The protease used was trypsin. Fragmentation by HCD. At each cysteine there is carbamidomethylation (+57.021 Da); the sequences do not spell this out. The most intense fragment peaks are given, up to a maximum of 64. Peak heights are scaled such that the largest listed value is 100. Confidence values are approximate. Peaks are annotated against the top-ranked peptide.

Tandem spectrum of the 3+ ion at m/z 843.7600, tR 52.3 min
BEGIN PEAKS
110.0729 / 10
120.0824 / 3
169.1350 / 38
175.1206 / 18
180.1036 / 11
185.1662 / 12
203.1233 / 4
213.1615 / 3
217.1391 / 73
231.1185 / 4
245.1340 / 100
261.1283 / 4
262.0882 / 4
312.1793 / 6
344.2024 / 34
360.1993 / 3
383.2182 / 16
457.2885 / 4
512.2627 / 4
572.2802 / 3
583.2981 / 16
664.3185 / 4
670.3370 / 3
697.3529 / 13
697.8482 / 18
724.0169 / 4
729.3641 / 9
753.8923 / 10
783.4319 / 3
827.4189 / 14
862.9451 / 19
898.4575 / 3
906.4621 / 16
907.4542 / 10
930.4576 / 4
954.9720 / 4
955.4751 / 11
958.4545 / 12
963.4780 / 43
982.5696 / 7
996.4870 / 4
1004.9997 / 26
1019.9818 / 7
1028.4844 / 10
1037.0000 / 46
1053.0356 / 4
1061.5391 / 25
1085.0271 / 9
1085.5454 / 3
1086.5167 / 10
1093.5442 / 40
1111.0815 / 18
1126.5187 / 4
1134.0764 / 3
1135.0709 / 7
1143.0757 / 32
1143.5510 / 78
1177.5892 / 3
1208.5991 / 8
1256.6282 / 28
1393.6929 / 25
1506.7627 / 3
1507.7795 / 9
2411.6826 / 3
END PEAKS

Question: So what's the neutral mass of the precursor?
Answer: Neutral mass: 2528.258 Da; formula: (m/z − 1.00728) × 3.

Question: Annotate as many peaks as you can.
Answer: 245.1340 (b2), 1143.5510 (y10), 217.1391 (a2), 1037.0000 (y18^2+), 963.4780 (y17^2+), 1093.5442 (y19^2+), 344.2024 (b3), 1143.0757 (y20^2+), 1256.6282 (y11), 1004.9997 (y18-CH4SO^2+), 1061.5391 (y19-CH4SO^2+), 1393.6929 (y12), 862.9451 (y15^2+), 1111.0815 (y20-CH4SO^2+), 697.8482 (y12^2+ isotope), 175.1206 (y1), 906.4621 (y16^2+), 383.2182 (y3), 583.2981 (y5), 827.4189 (y14^2+), 697.3529 (y12^2+), 185.1662 (int(VL-CO)), 958.4545 (y8), 110.0729 (imm. H), 1028.4844 (y18-NH3^2+), 1086.5167 (y9), 753.8923 (y13^2+), 729.3641 (y19^3+), 1085.0271 (y19-NH3^2+), 1208.5991 (y21^2+), 312.1793 (y2), 203.1233 (int(MV-CO)), 512.2627 (y4), 954.9720 (y17-NH3^2+), 261.1283 (int(LM[Oxidation])), 262.0882 (int(M[Oxidation]N)), 231.1185 (int(MV)), 1126.5187 (y10-NH3), 457.2885 (b4), 1506.7627 (y13), 360.1993 (int(VLM[Oxidation])), 572.2802 (y10^2+), 213.1615 (int(VL)), 1134.0764 (y20-H2O^2+), 120.0824 (imm. F)

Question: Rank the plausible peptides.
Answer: {"IMVLM[Oxidation]NSAFLHLGQNNFAEAHR": "99%"}